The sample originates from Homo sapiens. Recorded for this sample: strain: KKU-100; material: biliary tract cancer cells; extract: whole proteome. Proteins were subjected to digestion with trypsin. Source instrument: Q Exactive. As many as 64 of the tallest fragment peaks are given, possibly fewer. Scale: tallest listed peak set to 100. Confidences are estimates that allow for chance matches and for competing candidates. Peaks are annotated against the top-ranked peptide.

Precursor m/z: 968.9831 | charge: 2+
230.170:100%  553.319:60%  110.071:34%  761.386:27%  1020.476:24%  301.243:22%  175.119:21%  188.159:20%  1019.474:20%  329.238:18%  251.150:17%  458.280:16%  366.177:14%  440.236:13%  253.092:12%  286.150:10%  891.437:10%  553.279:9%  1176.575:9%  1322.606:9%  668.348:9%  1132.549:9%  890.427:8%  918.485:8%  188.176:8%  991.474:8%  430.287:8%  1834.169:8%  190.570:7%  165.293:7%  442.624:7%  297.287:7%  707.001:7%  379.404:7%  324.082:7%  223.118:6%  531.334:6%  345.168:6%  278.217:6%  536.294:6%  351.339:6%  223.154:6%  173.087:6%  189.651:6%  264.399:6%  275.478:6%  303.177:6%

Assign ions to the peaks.
175.119 -> y1; 303.177 -> y2; 440.236 -> y3; 553.319 -> y4; 668.348 -> y5; 918.485 -> y7; 1176.575 -> y9; 329.238 -> b1; 458.280 -> b2; 761.386 -> b5; 890.427 -> b6; 1019.474 -> b7; 1132.549 -> b8; 286.150 -> y2-NH3; 536.294 -> y4-NH3; 301.243 -> a1; 430.287 -> a2; 531.334 -> a3; 991.474 -> a7; 223.154 -> internal IH-CO; 251.150 -> internal IH; 253.092 -> internal HD; 366.177 -> internal IHD; 110.071 -> Imm-H; 230.170 -> intact tag; 1020.476 -> b7 M+1

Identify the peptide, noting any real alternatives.
(tmt)-VETSDEEIHDLHQR
Certainty: 99%